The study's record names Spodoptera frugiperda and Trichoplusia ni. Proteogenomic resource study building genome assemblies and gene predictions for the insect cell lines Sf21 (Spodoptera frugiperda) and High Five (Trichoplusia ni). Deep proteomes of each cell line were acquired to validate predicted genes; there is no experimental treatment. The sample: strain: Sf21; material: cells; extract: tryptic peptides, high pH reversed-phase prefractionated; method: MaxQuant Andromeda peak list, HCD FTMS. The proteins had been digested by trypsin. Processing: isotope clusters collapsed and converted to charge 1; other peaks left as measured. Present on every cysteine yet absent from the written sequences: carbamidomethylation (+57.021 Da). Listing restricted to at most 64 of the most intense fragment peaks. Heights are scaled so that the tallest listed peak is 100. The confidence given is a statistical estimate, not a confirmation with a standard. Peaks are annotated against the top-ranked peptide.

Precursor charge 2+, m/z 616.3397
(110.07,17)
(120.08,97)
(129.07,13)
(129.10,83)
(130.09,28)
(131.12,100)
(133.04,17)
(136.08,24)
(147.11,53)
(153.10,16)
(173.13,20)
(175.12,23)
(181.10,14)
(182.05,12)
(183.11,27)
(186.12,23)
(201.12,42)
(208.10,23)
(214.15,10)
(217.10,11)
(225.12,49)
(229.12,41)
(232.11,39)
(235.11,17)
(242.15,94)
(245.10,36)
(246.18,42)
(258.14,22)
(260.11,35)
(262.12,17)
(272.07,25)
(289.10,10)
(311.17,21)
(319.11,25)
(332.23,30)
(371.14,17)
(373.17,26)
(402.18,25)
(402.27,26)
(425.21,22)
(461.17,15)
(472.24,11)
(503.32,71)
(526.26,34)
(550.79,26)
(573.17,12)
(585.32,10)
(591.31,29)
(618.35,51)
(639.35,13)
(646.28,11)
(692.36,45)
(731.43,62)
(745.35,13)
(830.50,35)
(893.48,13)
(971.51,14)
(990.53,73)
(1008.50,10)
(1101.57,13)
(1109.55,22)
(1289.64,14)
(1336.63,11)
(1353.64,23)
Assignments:
- b2, 242.15
- y1-H2O, 129.10
- y9, 990.53
- y5, 503.32
- y7, 731.43
- y1, 147.11
- y6, 618.35
- b2-NH3, 225.12
- y2, 246.18
- y8, 830.50
- y1-NH3, 130.09
- internal DTGV, 373.17
- y4, 402.27
- y10-H2O²⁺, 550.79
- b3, 402.18
- internal TGV, 258.14
- immonium C(cam), 133.04
- y10-NH3, 1101.57
- a2, 214.15
Rank 1: IQCVIDTGVVK (99%)
Modifications: only the fixed ones | Elemental formula: C53H94N14O17S | Mass error: +0.5 ppm | Intensity explained: 42% | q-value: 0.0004 | Measured neutral mass: 1230.665 Da